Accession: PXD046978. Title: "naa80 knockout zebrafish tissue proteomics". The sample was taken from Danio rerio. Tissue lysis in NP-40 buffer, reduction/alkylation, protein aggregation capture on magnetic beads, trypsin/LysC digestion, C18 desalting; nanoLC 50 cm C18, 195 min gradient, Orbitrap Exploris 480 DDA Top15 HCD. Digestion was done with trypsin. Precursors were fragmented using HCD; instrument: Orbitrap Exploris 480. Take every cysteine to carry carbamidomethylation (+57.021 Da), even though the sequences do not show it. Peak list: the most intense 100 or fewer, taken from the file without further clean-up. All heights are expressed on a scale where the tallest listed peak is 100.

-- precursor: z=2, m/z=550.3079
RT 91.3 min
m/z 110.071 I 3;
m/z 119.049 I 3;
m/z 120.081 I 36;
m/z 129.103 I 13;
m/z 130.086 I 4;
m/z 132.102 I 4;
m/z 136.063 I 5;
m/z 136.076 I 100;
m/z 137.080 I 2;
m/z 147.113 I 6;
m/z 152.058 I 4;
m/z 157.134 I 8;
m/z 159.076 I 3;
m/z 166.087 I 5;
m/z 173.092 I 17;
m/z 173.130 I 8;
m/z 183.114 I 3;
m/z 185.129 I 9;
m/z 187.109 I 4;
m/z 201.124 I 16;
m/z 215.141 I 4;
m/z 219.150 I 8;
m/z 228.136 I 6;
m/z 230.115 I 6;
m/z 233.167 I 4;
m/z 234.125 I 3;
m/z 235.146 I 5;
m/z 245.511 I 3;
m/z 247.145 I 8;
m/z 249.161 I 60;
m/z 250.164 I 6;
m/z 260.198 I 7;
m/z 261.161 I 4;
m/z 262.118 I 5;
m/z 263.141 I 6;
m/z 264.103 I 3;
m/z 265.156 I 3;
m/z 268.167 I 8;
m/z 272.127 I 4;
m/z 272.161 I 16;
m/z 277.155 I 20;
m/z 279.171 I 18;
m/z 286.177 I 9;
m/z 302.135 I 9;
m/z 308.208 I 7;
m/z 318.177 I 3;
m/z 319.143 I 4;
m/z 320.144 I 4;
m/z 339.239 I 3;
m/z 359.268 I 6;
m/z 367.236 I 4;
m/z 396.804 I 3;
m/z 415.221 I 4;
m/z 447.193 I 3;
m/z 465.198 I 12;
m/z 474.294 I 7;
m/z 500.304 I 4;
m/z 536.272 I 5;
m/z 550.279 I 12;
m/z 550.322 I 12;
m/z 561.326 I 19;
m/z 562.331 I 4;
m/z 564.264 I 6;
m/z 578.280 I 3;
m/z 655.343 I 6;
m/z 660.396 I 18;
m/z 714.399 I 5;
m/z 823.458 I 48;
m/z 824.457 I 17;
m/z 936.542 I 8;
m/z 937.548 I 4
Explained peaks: 147.11: y1, 260.20: y2, 359.27: y3, 474.29: y4, 561.33: y5, 660.40: y6, 823.46: y7, 936.54: y8, 277.16: b2, 129.10: y1-H2O, 130.09: y1-NH3, 272.16: y5-H2O++, 249.16: a2, 187.11: internal VS, 235.15: internal YV-CO, 263.14: internal YV, 302.14: internal VSD, 415.22: internal SDVL, 465.20: internal YVSD, 136.08: immonium Y, 137.08: immonium Y isotope, 250.16: a2 isotope, 562.33: y5 isotope, 824.46: y7 isotope, 937.55: y8 isotope
Rank 1: YLYVSDVLK
Estimated confidence: 99%
Lower-ranked matches: none
Formula: C53H82N10O15; Calculated mass: 1098.5961 Da; Precursor error: +4.7 ppm; Intensity explained: 57%; Order not fixed by the main ion series: none